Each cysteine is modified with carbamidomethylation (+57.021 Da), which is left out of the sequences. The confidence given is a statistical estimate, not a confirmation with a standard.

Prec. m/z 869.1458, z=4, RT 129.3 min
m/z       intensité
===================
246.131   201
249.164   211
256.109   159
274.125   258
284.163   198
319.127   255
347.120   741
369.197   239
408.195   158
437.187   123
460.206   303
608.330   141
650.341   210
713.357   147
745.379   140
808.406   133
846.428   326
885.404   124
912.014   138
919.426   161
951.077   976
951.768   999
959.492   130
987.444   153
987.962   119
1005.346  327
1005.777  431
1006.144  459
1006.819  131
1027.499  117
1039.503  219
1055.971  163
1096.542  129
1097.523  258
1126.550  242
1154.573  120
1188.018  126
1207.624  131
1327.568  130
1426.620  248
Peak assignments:
mz,ion
408.195,y3
745.379,y6
846.428,y7
959.492,y8
1096.542,y9
713.357,y12 2+
987.444,y16 2+
1055.971,y17 2+
1188.018,y19 2+
951.077,y23 3+
347.120,b2
460.206,b3
319.127,a2
Top hit: WCIYPTYDYTHCLCDSIEHITHSLCTK 0.90
Modifications: only the fixed ones
Monoisotopic mass: 3472.4985 Da
Error: +16.0 ppm
Share of listed intensity explained: 38%
Backbone bonds with an ion: 12 of 26
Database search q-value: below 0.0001
Source protein: Glutamine--tRNA ligase (QARS1, P47897)
Protein positions: 432-458
Species: Homo sapiens
Neutral mass: 3472.554 Da
Stretches of unproven order: W1-C2, P5-D8, Y9-T10, C12-D15, S16-E18, H22-L24, C25-K27

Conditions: Taxon: Homo sapiens. Conditions of this sample: strain: HK-2; material: cells. Peptides were produced with trypsin as the protease. Mass spectrometer: Q Exactive. Fragmentation method: HCD.